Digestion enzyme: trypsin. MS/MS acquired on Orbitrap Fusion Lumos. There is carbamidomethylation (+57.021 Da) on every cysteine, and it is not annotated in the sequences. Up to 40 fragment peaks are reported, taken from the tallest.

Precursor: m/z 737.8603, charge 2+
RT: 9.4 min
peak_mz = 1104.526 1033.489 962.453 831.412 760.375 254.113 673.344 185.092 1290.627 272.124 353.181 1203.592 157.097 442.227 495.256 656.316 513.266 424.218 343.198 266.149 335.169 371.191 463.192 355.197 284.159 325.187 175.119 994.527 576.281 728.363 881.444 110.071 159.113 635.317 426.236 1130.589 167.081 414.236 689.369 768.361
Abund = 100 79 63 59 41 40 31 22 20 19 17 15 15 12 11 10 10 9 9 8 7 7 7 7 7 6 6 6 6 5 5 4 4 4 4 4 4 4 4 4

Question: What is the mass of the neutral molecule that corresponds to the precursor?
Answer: Evaluating 2 × (m/z − 1.00728) gives 1473.706 Da.

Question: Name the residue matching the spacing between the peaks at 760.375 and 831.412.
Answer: Subtraction gives 71.037, which matches the residue mass of alanine (A) (71.037).

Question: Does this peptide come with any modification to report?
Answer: No.

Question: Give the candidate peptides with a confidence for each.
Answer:
  SPSVAAMASPQLCR - 99%

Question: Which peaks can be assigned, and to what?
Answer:
mz,ion
175.119,y1
673.344,y5
760.375,y6
831.412,y7
962.453,y8
1033.489,y9
1104.526,y10
1203.592,y11
1290.627,y12
185.092,b2
272.124,b3
371.191,b4
442.227,b5
513.266,b6
656.316,y5-NH3
167.081,b2-H2O
254.113,b3-H2O
353.181,b4-H2O
424.218,b5-H2O
495.256,b6-H2O
157.097,a2
343.198,a4
414.236,a5
266.149,int(PSV-H2O)
284.159,int(PSV)
355.197,int(PSVA)
426.236,int(SPQL)

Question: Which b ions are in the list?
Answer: b2, b3, b4, b5 and b6.

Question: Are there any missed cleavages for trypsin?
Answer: It has none.

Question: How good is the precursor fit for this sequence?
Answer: Calculated m/z 737.8607 implies an error of -0.5 ppm.